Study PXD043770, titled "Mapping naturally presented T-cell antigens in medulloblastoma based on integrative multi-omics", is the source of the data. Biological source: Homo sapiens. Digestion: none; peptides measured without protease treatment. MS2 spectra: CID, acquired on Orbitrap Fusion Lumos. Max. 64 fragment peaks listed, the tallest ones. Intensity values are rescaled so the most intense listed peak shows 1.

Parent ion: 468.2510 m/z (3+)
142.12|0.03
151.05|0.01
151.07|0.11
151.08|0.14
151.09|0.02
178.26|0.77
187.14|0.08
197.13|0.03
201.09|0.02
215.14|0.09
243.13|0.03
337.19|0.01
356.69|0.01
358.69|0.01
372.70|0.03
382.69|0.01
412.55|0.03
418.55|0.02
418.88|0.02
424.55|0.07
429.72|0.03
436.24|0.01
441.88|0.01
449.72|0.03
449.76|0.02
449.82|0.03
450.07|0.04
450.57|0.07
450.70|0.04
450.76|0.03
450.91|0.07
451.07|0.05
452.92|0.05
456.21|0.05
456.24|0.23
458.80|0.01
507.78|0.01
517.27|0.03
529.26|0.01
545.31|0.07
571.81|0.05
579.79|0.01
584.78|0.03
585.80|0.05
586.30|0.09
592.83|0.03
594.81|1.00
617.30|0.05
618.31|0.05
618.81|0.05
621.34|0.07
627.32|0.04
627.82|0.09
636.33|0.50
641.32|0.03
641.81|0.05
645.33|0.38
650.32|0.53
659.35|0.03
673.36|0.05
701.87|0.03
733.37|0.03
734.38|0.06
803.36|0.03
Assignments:
- 673.36: y5
- 337.19: y5^2
- 372.70: y6^2
- 594.81: y10^2
- 645.33: y11^2
- 215.14: b2
- 545.31: b5
- 659.35: b6
- 429.72: b8^2
- 507.78: b9^2
- 571.81: b10^2
- 636.33: b11^2
- 243.13: y2-H2O
- 585.80: y10-H2O^2
- 586.30: y10-NH3^2
- 197.13: b2-H2O
- 356.69: b7-H2O^2
- 627.32: b11-H2O^2
- 627.82: b11-NH3^2
- 187.14: a2
- 701.87: precursor^2
Plausible peptides:
1. LTSRSNAQRQEI: very strong
Modified residues: none | Monoisotopic mass: 1401.7324 Da | Share of listed intensity explained: 47% | Source protein: Annexin A5 (ANXA5, P08758) | Protein's organism: Homo sapiens | Observed mass: 1401.731 Da | Order not fixed by the main ion series: S3-S5